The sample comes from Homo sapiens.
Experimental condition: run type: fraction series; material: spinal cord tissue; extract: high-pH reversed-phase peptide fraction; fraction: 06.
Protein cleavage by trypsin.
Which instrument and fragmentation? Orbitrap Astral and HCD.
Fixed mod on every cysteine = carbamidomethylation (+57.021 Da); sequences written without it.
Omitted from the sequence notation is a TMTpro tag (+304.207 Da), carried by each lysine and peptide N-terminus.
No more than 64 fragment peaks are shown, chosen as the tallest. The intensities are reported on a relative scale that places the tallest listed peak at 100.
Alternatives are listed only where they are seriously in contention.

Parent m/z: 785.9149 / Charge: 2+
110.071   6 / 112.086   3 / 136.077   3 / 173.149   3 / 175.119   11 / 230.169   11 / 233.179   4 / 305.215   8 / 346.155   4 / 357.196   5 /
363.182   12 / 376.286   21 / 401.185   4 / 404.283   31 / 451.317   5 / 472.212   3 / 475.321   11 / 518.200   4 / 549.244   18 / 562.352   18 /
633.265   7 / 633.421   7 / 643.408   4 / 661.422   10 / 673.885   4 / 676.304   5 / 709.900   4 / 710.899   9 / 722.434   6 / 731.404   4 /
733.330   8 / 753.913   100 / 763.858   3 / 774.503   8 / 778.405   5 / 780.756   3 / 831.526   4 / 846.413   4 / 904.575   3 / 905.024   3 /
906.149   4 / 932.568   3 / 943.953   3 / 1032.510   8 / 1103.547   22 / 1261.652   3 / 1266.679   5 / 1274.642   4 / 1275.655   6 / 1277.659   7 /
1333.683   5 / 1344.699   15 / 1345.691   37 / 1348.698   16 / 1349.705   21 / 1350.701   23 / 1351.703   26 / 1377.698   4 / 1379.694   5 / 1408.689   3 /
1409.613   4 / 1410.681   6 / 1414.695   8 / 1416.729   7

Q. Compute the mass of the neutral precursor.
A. 1569.815 Da [(m/z − 1.00728) × 2].

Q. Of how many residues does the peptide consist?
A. 12 residues.

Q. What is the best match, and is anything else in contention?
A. {"VASVLGTM[+15.9949]EMGR": "98%"}

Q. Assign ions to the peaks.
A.
* 112.09 = R-NH3 immonium
* 175.12 = y1
* 305.22 = whole tag
* 346.16 = y3-NH3
* 363.18 = y3
* 376.29 = a1
* 404.28 = b1
* 475.32 = b2
* 562.35 = b3
* 633.42 = a4
* 643.41 = b4-H2O
* 661.42 = b4
* 676.30 = y6-CH4SO
* 733.33 = y7-CH4SO
* 753.91 = prec-CH4SO++
* 774.50 = b5
* 831.53 = b6
* 846.41 = y8-CH4SO
* 904.58 = a7
* 932.57 = b7
* 1032.51 = y10-CH4SO
* 1103.55 = y11-CH4SO

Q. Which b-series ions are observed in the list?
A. b1, b2, b3, b4, b5, b6 and b7.